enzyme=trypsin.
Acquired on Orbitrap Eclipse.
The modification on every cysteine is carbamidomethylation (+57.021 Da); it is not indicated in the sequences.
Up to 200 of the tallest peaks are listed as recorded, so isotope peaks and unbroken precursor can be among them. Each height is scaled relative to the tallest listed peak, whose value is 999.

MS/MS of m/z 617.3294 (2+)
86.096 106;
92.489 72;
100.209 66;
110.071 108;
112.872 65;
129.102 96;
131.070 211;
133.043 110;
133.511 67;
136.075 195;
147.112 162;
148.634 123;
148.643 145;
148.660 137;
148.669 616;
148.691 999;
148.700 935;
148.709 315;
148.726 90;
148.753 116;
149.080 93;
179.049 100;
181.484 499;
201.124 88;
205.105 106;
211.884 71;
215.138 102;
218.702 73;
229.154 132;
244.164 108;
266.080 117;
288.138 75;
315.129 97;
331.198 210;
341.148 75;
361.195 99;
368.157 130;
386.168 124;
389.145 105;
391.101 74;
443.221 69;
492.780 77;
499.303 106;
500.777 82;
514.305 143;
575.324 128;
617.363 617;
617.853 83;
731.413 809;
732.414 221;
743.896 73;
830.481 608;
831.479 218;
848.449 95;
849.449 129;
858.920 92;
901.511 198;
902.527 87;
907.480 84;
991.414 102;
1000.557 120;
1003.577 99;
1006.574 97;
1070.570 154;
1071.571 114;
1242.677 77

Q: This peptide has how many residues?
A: 13 residues.

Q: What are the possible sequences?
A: SGSTAVGVMISPK
Estimated confidence: secure, 99%

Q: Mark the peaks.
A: 731.413 y7 | 830.481 y8 | 732.414 y7 13C | 831.479 y8 13C | 331.198 y3 | 901.511 y9 | 147.112 y1 | 575.324 y5 | 386.168 b5-H2O | 244.164 y2 | 86.096 L/I immonium | 315.129 b4-H2O | 129.102 y1-H2O | 492.780 y10-H2O++ | 288.138 int GVM

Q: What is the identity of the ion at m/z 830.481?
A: The ion observed at m/z 830.481 is y8. It represents the last 8 residues (VGVMISPK), charge 1+.